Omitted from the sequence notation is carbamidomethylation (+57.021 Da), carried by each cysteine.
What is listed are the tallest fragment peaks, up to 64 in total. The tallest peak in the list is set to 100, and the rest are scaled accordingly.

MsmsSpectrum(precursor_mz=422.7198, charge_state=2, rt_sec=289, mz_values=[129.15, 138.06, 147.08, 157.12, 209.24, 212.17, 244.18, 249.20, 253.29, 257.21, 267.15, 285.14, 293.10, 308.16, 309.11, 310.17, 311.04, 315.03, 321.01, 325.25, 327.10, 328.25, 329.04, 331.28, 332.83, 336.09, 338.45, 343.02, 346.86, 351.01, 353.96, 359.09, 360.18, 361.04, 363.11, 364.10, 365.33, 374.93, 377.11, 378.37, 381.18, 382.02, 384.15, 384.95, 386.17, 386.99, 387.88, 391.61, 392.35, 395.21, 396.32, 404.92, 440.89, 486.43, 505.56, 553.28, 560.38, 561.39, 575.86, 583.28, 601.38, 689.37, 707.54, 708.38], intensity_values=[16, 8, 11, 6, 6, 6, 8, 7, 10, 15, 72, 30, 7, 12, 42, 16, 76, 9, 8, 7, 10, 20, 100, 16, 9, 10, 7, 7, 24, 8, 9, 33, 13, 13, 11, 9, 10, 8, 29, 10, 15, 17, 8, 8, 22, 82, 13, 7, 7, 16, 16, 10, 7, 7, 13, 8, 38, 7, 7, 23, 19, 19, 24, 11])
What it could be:
#1 HFTQSPK - very high, 99%
Modified residues: none
Molecular formula: C38H57N11O11
Theoretical neutral mass: 843.4239 Da
Share of listed intensity explained: 28%
Backbone bonds with an ion: 6 of 6
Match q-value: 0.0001
Source protein: Coiled-coil domain-containing protein 80 (CCDC80, Q76M96)
Residues: 603-609
Observed mass: 843.425 Da
Ions assigned:
129.15: y1-H2O
147.08: y1
244.18: y2
257.21: a2
267.15: b2-H2O
285.14: b2
331.28: y3
386.17: b3
560.38: y5
561.39: y5+i
583.28: b5-H2O
601.38: b5
707.54: y6
708.38: y6+i

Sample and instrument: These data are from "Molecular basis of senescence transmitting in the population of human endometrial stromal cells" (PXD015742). The specimen is from Homo sapiens. Conditions of this sample: strain: endometrial stromal cells from menstrual blood; material: conditioned medium (secretome); treatment: sublethal H2O2 oxidative stress (senescent); time: 7 days after oxidative stress; medium: serum-free DMEM/F12, 16 h conditioning. The digest was prepared with trypsin. The mass spectrometer was LTQ Orbitrap Velos. Fragments were measured at unit resolution, so match them within 0.5 m/z.